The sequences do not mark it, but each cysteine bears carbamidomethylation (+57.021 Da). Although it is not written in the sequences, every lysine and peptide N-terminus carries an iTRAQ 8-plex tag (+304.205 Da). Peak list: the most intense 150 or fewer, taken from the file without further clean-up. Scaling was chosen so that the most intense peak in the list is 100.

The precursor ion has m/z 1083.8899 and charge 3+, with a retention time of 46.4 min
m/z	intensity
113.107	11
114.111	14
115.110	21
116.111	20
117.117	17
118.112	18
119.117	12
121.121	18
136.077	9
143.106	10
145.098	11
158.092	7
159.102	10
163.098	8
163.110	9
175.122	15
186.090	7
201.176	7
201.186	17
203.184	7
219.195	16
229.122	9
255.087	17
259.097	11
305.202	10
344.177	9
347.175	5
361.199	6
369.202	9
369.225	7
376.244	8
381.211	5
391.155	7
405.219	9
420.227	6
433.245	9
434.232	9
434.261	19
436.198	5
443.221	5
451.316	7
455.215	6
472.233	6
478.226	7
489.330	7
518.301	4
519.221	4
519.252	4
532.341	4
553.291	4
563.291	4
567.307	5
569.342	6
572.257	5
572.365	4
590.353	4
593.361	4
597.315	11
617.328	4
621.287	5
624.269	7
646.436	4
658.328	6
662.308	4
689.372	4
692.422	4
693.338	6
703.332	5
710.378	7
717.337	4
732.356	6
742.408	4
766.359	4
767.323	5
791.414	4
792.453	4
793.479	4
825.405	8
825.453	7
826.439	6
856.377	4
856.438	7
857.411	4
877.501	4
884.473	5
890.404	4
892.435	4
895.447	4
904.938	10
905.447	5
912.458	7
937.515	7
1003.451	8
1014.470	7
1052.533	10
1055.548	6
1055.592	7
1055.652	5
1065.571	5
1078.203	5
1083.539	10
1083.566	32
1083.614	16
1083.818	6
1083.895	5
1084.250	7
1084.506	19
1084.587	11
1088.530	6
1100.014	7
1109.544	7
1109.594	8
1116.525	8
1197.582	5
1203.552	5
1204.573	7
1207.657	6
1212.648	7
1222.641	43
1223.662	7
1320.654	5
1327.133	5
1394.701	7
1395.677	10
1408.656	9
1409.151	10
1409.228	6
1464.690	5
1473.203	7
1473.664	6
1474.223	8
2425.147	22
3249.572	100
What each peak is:
| m/z | ion |
|---|---|
| 175.122 | y1 +R |
| 361.199 | y2 +W |
| 693.338 | y5 +GFQ |
| 347.175 | y5++ |
| 1052.533 | y8 +PVY |
| 1109.544 | y9 +G |
| 1222.641 | y10 +L |
| 1394.701 | y12 +GD |
| 904.938 | y15++ +REE |
| 2425.147 | y21 |
| 1327.133 | y23++ +LD |
| 1408.656 | y24++ +Y |
| 434.261 | b1 +E |
| 597.315 | b2 +Y |
| 912.458 | b5 +LDS |
| 1014.470 | b15++ |
| 1197.582 | b19++ |
| 158.092 | y1-NH3 |
| 344.177 | y2-NH3 |
| 472.233 | y3-NH3 |
| 1320.654 | y11-NH3 |
| 1204.573 | y21-NH3++ |
| 1207.657 | b8-H2O |
| 1078.203 | parent-NH3+++ |
| 3249.572 | parent |
| 136.077 | immonium Y |
| 113.107 | reporter |
| 114.111 | reporter |
| 115.110 | reporter |
| 116.111 | reporter |
| 117.117 | reporter |
| 118.112 | reporter |
| 119.117 | reporter |
| 121.121 | reporter |
| 905.447 | y15++ isotope |
| 1409.151 | y24++ isotope |
What it could be:
1. EYLDSISLTDREEGDLGPVYGFQWR [secure, 99%]
PTMs: only the fixed ones
Elemental formula: C139[13C]7H217N36[15N]O47
Calculated monoisotopic mass: 3248.5933 Da
Cleavages seen: 13 of 24
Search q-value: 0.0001
Source protein: Bifunctional dihydrofolate reductase-thymidylate synthase (Ahy_B03g068074, A0A445A8S9)
Protein positions: 334-358
Residues the ladder does not order: L3-D4, I6-D10, R11-E13, G14-D15, P18-V19, G21-Q23

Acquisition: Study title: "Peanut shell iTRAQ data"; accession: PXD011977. In terms of species, the sample is from Arachis hypogaea. Sample details: run type: fraction series; material: shell; extract: high-pH reversed-phase peptide fraction; itraq channels: mixed treatment conditions. Protease used: trypsin. The data come from TripleTOF 5600.